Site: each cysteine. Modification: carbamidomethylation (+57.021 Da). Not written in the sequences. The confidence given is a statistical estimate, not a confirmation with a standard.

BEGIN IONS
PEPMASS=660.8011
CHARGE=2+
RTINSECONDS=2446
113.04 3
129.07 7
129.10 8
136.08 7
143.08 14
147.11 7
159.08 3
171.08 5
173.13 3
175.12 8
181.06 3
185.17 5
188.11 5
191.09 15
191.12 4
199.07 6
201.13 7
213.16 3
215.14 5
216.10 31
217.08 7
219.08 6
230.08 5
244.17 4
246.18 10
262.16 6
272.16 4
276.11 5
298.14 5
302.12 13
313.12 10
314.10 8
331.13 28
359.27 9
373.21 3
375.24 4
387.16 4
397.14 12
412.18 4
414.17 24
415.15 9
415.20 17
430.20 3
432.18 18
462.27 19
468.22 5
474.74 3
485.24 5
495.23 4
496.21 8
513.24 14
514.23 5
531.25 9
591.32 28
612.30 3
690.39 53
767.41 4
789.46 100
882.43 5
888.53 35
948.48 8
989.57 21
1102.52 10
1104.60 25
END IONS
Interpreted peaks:
129.10,y1-H2O
136.08,imm(Y)
147.11,y1
191.09,a2
219.08,b2
276.11,b3
767.41,y7
882.43,y8
1102.52,y10
Interpretation: SMGYDATATFEK
ID confidence: highly likely
Mods: none; Chemical formula: C57H85N13O21S; Theoretical neutral mass: 1319.5704 Da; Protein's organism: Carnobacterium maltaromaticum; Precursor neutral mass: 1319.588 Da; Residues the ladder does not order: S1-M2, A6-E11

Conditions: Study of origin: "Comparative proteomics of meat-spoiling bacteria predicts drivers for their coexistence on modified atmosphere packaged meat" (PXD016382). Experimental condition: material: bacterial cells; medium: meat simulation medium; time: exponential growth phase. Protease used: trypsin. The instrument was Q Exactive HF-X, and the fragmentation method was HCD.